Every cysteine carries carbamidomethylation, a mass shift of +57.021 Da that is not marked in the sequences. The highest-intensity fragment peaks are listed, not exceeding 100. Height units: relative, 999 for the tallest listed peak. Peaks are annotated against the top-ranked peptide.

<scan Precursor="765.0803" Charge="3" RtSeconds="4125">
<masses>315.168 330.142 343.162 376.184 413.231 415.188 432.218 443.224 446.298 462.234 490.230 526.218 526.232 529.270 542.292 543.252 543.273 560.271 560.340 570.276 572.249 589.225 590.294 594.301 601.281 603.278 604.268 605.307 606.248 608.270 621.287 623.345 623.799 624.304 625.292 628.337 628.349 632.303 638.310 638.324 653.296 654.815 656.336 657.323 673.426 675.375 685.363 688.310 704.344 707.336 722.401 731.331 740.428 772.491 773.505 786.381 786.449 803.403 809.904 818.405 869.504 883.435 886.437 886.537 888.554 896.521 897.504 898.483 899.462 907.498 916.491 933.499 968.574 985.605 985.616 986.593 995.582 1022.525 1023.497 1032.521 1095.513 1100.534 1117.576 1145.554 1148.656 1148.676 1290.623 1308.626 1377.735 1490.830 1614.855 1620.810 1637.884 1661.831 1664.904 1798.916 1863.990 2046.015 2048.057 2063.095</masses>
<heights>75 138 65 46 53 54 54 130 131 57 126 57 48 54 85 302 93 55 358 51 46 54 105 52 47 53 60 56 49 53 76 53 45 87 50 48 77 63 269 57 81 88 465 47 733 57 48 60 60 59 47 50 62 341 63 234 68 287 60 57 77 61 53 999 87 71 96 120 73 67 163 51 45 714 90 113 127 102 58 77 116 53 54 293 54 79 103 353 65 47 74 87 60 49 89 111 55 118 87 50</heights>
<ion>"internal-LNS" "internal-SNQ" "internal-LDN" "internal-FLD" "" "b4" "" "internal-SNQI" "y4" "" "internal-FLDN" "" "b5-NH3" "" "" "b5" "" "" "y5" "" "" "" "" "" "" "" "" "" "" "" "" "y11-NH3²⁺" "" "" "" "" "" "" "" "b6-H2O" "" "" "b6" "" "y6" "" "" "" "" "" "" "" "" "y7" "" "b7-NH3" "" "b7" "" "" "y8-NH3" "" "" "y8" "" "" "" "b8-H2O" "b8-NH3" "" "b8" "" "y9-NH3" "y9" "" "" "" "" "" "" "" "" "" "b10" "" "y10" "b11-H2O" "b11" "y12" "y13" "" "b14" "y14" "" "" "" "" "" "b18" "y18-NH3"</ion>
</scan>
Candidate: NVSNQIFLDNYVNVLNSLVK
Confidence: 0.99
PTMs: none
Calculated mass: 2292.2114 Da
Explained intensity: 61%
Bond coverage: 13 of 19
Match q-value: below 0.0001
Protein's organism: Chryseobacterium nematophagum
Observed mass: 2292.219 Da

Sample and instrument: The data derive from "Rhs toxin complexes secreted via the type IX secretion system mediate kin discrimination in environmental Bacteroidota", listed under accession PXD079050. Organism of origin: Chryseobacterium nematophagum. Sample details: material: culture supernatant (secreted proteins); time: overnight culture; extract: TCA precipitation. The enzyme used for digestion was trypsin. Spectra were acquired on timsTOF HT.